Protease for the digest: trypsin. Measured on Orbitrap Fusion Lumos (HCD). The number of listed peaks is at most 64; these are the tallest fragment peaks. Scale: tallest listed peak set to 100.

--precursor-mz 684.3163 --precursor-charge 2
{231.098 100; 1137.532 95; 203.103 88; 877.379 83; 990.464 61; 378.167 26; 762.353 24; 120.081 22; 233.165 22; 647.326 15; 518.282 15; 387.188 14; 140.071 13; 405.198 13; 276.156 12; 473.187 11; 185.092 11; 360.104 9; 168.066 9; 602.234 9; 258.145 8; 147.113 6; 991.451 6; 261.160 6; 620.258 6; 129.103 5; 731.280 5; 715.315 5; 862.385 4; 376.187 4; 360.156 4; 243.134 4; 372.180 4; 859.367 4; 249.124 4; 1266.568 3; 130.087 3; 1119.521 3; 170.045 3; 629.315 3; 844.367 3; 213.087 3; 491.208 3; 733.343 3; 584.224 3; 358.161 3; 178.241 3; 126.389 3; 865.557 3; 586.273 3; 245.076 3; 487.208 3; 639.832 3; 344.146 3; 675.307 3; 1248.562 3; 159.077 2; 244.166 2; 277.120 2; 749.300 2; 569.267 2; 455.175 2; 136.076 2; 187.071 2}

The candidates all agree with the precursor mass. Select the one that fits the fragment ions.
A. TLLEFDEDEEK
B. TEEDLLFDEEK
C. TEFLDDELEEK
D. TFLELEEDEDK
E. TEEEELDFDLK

The answer is TEFLDDELEEK, option C. Totals of matched b and y ions: 4 for A, 7 for B, 13 for C, 5 for D and 5 for E.

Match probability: 99%
Peak labels: 120.081 = imm(F); 129.103 = y1-H2O; 130.087 = y1-NH3; 147.113 = y1; 203.103 = a2; 213.087 = b2-H2O; 231.098 = b2; 233.165 = int FL-CO; 243.134 = int EL; 245.076 = int DE; 249.124 = int EF-CO; 258.145 = y2-H2O; 261.160 = int FL; 276.156 = y2; 277.120 = int EF; 344.146 = int LDD; 358.161 = int DEL; 360.104 = int DDE; 360.156 = b3-H2O; 372.180 = int ELE; 376.187 = int FLD; 378.167 = b3; 387.188 = y3-H2O; 405.198 = y3; 473.187 = int LDDE; 487.208 = int DELE; 518.282 = y4; 569.267 = y9^2; 629.315 = y5-H2O; 647.326 = y5; 675.307 = precursor-H2O^2; 762.353 = y6; 859.367 = y7-H2O; 877.379 = y7; 990.464 = y8; 1119.521 = y9-H2O; 1137.532 = y9; 1248.562 = y10-H2O; 1266.568 = y10